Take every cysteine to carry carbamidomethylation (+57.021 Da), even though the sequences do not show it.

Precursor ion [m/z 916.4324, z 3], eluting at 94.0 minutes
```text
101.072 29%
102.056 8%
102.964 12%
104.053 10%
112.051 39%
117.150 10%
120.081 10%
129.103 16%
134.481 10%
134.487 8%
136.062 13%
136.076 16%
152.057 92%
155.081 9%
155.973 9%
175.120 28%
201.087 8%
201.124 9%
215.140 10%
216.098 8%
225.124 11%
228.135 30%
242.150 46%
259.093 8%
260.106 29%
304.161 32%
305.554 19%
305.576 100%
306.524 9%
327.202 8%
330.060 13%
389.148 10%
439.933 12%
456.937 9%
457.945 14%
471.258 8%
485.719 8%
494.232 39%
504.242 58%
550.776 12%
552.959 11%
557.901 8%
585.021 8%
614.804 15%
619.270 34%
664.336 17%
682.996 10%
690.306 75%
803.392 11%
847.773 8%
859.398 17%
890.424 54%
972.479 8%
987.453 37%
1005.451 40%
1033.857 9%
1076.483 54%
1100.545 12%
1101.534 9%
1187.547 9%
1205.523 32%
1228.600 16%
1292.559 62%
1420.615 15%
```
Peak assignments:
* 690.306 = y6
* 1292.559 = y12
* 504.242 = y4
* 1076.483 = y10
* 890.424 = y8
* 242.150 = internal LQ
* 1005.451 = y9
* 494.232 = b8^2+
* 987.453 = b8
* 619.270 = y5
* 304.161 = y2
* 1205.523 = y11
* 228.135 = internal QV
* 101.072 = immonium Q
* 260.106 = b2
* 175.120 = y1
* 859.398 = b7
* 664.336 = b11^2+
* 1228.600 = b10
* 614.804 = b10^2+
* 1420.615 = y13
* 1100.545 = b9
* 550.776 = b9^2+
* 803.392 = y7
* 389.148 = b3
* 104.053 = immonium M
* 201.124 = internal SL
* 102.056 = immonium E
* 485.719 = b8-NH3^2+
* 471.258 = internal KNDL
* 259.093 = internal EE
* 216.098 = internal QS
* 201.087 = internal EA
Peptide matches:
#1 MQEKNDLQLQVQSEADSLADAEER (99%)
Mods: none | Backbone bonds with an ion: 18 of 23 | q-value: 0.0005 | Organism: Mus musculus | Observed mass: 2746.275 Da

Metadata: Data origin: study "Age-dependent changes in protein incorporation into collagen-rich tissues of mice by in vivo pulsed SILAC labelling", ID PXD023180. Species: Mus musculus. The sample: treatment: pulsed SILAC heavy lysine diet. Peptides were produced with trypsin as the protease. The data were collected using HCD fragmentation.